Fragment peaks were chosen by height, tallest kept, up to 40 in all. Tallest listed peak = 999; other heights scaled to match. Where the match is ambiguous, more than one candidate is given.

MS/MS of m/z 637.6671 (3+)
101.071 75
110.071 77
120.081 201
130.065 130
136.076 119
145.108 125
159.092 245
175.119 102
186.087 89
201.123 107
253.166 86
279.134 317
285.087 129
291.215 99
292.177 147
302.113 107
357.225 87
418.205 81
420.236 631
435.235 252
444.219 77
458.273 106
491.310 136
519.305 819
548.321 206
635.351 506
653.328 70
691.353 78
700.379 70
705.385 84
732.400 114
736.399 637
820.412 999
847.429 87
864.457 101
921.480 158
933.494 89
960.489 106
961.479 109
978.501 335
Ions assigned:
279.134 y2
435.235 y3
548.321 y4
635.351 y5
736.399 y6
864.457 y7
921.480 y8
978.501 y9
292.177 b1
420.236 b2
519.305 b3
705.385 b4
820.412 b5
933.494 b6
418.205 y3-NH3
847.429 y7-NH3
960.489 y9-H2O
961.479 y9-NH3
491.310 a3
186.087 int. GQ
201.123 int. SI
302.113 int. WD
357.225 int. SIR
458.273 int. TSIR
101.071 immonium Q
120.081 immonium F
136.076 immonium Y
159.092 immonium W
145.108 whole tag
Leading candidate: (itraq4)-FQVWDLGGQTSIRPY
Match confidence: 99%
Mods: an iTRAQ 4-plex tag on the N-terminus
Formula: C86[13C]3H131N22[15N]O24
Monoisotopic mass: 1909.9808 Da
Precursor mass error: -0.7 ppm
Matched intensity: 87%
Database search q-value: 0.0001
Species: Mus musculus
Neutral mass: 1909.979 Da
Cleavage: one end was not made by the enzyme
Order not fixed by the main ion series: P14-Y15

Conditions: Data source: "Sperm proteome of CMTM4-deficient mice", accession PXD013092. Material from Mus musculus was analysed. Recorded for this sample: material: sperm; itraq mix: Cmtm4 knockout and wild type. The protein sample was treated with trypsin for digestion. The instrument was Q Exactive.